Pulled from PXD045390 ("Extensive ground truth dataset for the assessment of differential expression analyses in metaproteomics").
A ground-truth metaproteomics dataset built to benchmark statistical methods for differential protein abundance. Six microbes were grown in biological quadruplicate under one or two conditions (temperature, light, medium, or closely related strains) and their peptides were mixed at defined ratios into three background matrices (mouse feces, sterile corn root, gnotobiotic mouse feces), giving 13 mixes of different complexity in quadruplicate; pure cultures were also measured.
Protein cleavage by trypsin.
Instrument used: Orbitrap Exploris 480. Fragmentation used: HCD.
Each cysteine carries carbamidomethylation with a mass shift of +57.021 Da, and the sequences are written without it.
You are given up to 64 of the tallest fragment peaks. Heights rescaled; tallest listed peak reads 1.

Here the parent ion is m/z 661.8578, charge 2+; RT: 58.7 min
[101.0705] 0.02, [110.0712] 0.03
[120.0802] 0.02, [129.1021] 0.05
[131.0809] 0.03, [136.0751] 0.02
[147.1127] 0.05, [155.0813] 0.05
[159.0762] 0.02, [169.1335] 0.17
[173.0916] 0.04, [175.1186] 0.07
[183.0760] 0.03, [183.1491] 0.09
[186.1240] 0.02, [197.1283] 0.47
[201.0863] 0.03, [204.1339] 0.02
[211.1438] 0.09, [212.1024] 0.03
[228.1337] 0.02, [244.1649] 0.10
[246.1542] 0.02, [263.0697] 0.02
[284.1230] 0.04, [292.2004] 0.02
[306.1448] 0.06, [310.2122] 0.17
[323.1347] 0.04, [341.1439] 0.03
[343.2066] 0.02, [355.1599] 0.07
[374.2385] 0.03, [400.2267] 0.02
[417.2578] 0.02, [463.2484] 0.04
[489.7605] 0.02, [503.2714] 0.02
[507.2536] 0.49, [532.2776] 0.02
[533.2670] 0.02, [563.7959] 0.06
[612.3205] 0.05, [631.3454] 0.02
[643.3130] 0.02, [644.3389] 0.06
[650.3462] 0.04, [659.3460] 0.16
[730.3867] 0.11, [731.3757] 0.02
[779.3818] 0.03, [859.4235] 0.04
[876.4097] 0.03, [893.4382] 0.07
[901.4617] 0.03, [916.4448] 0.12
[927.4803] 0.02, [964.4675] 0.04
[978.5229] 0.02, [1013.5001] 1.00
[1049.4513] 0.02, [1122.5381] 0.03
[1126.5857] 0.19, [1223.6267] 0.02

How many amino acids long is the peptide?
It has 13 residues.

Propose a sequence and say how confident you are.
VPLPGEAPQTSAR 0.99

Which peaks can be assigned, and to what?
101.0705,imm(Q)
131.0809,internal SA-CO
155.0813,internal PG
159.0762,internal SA
169.1335,a2
173.0916,internal EA-CO
175.1186,y1
183.0760,internal EA-H2O
183.1491,internal PL-CO
197.1283,b2
201.0863,internal EA
211.1438,internal PL
246.1542,y2
284.1230,internal PGE
292.2004,b3-H2O
310.2122,b3
355.1599,internal PGEA
507.2536,y10²⁺
563.7959,y11²⁺
612.3205,y12²⁺
659.3460,y6
730.3867,y7
859.4235,y8
916.4448,y9
1013.5001,y10
1126.5857,y11
1223.6267,y12